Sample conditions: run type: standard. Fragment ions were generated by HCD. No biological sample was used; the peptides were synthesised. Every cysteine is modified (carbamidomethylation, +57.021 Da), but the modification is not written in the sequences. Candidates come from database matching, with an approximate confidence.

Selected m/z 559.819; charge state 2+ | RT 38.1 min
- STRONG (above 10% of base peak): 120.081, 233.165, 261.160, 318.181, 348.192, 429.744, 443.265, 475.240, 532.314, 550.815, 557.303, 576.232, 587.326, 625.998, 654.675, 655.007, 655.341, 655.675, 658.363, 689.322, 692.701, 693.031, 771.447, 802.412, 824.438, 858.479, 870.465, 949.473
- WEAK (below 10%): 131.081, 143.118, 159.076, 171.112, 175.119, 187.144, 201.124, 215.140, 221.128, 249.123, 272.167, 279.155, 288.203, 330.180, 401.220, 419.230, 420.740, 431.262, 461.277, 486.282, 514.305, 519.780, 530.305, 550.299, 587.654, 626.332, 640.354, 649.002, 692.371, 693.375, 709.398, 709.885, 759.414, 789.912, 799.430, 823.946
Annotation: 120.081: imm F, 175.119: y1, 201.124: LS internal, 233.165: a2, 261.160: b2, 288.203: y2, 330.180: b3-H2O, 348.192: b3, 420.740: y8-H2O++, 429.744: y8++, 443.265: b4-H2O, 461.277: b4, 486.282: y9++, 514.305: b5-H2O, 530.305: y4, 532.314: b5, 550.815: p-H2O++, 587.326: y5, 658.363: y6, 771.447: y7, 858.479: y8
Interpretation: FLSLAGNQIR
Assignment confidence: near certain
Modifications: none; Intensity explained: 55%
Probable co-eluting peptide: AVFILDNDGR, charge 2, m/z 560.29; its peaks: 171.112: b2, 318.181: b3, 431.262: b4, 689.322: y6, 949.473: y8